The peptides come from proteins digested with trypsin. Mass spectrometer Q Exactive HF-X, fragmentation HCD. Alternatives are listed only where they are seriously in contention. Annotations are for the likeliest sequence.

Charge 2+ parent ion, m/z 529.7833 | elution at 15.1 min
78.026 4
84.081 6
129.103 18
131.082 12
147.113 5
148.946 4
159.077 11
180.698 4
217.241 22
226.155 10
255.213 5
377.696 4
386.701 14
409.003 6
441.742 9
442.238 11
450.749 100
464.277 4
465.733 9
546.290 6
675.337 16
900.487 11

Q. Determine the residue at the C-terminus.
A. K (lysine).

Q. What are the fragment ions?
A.
mz,ion
147.113,y1 +K
675.337,y5
900.487,y7 +PK
450.749,y7^2
159.077,b2 +SA
129.103,y1-H2O
441.742,y7-H2O^2
442.238,y7-NH3^2
131.082,a2
226.155,internal-PK
84.081,immonium K-NH3

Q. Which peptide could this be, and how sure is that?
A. SAPKEQRDK (high, 98%)

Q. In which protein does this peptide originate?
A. E3 ubiquitin-protein ligase BRE1A (Rnf20, Q5DTM8), residues 650 to 658 (shared; other genes: 1).

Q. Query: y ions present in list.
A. y1, y5 and y7.

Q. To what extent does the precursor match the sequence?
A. That is an error of +0.4 ppm, since the calculated m/z is 529.7831.

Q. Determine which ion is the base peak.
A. At m/z 450.749 the ion is y7^2, which denotes the last 7 residues (PKEQRDK), charge 2+.